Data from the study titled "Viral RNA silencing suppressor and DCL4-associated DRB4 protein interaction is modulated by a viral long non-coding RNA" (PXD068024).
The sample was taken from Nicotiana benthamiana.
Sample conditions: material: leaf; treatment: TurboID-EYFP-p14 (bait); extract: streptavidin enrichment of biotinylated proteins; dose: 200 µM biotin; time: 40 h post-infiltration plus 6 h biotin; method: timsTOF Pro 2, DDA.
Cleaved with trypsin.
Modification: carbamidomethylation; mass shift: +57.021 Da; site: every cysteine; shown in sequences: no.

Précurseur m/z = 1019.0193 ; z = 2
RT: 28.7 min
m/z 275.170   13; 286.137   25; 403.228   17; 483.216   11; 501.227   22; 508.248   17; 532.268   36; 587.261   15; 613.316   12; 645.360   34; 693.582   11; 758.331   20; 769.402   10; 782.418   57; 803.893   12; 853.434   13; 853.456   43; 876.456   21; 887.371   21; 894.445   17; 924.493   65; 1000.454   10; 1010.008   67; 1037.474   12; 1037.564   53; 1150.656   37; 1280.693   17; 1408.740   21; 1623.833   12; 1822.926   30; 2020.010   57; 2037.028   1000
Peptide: [Acetyl]-TAAQSQEELLAAHLEQQK
Estimated confidence: 99%
Alternative assignments: none
Calculated monoisotopic mass: 2036.0174 Da
Intensity explained: 91%
Backbone bonds with an ion: 15 of 17
Residues whose order the peaks leave open: T1-A2, Q17-K18
Fragment ions: 275.170 -> y2 | 286.137 -> b3 | 403.228 -> y3 | 483.216 -> b5-H2O | 501.227 -> b5 | 508.248 -> int(HLEQ) | 532.268 -> y4 | 645.360 -> y5 | 758.331 -> b7 | 782.418 -> y6 | 803.893 -> y14-NH3++ | 853.456 -> y7 | 876.456 -> y15++ | 887.371 -> b8 | 924.493 -> y8 | 1000.454 -> b9 | 1010.008 -> p-H2O++ | 1037.564 -> y9 | 1150.656 -> y10 | 1408.740 -> y12 | 1623.833 -> y14 | 1822.926 -> y16 | 2037.028 -> p